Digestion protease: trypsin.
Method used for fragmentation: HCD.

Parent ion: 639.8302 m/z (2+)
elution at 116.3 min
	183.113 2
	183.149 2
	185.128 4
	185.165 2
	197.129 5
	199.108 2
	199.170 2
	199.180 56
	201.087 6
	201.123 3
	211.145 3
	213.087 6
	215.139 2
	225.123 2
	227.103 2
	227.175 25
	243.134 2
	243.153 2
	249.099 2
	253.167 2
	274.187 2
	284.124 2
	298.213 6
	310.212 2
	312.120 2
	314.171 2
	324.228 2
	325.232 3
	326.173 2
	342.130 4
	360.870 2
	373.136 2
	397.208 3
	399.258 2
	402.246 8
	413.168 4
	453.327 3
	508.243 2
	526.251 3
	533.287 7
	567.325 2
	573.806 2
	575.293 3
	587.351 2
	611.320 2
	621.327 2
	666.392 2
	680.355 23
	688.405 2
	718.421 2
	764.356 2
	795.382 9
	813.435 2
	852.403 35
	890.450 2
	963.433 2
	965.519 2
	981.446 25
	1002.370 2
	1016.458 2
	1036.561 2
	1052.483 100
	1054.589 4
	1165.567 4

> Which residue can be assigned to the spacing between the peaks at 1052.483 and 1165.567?
Here the gap is 113.084, a match for leucine or isoleucine (L/I) with its residue mass of 113.084.

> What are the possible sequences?
LIAEGDFMGAVR
Confidence: firm

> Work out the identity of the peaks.
y2 = 274.187, y4 = 402.246, y5 = 533.287, y6 = 680.355, y7 = 795.382, y8 = 852.403, y9 = 981.446, y10 = 1052.483, y11 = 1165.567, b2 = 227.175, b3 = 298.213, y9-H2O = 963.433, a2 = 199.180, int. IA = 185.128, int. AE = 201.087, int. IAE = 314.171, int. AEGD = 373.136

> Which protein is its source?
Glutamate synthase, small subunit (gltD-1, Q8KF59), residues 63 to 74.